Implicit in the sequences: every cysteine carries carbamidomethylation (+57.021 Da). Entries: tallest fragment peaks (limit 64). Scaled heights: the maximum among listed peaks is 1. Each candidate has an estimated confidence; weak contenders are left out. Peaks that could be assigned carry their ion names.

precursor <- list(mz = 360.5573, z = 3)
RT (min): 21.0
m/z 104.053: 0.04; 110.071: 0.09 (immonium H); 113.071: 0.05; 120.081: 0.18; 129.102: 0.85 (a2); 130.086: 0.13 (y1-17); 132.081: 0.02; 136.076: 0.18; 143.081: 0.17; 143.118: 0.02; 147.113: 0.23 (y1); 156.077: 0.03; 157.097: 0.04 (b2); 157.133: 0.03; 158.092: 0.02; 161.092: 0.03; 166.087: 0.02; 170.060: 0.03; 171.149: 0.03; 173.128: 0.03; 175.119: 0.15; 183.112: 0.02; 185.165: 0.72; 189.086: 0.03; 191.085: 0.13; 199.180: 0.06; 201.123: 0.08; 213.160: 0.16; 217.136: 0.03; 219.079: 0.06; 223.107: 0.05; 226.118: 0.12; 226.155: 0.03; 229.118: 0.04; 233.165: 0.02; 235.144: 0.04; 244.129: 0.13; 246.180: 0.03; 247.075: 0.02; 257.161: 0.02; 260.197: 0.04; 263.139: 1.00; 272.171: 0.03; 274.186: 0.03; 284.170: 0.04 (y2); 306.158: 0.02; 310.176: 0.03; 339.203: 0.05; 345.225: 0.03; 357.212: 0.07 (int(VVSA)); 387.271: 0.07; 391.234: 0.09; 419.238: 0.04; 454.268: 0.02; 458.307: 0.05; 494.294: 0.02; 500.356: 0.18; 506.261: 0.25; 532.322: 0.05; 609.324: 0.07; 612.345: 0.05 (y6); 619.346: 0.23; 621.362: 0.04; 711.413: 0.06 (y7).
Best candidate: GVLVVSAAVHK
Confidence: 0.95
Also possible: n/a
Precursor error: +0.2 ppm | Matched intensity: 23% | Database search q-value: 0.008 | Observed mass: 1078.650 Da | Order not shown by the fragments: G1-V2, L3-V4, S6-V9

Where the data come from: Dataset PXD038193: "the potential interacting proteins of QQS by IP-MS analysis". Sample source (organism): Arabidopsis thaliana. Conditions of this sample: material: anthers; time: flower stage 12-15; genotype: QQS overexpression (35S:QQS-Flag); extract: anti-FLAG immunoprecipitation. Protease: trypsin. Recorded with HCD fragmentation (instrument: LTQ).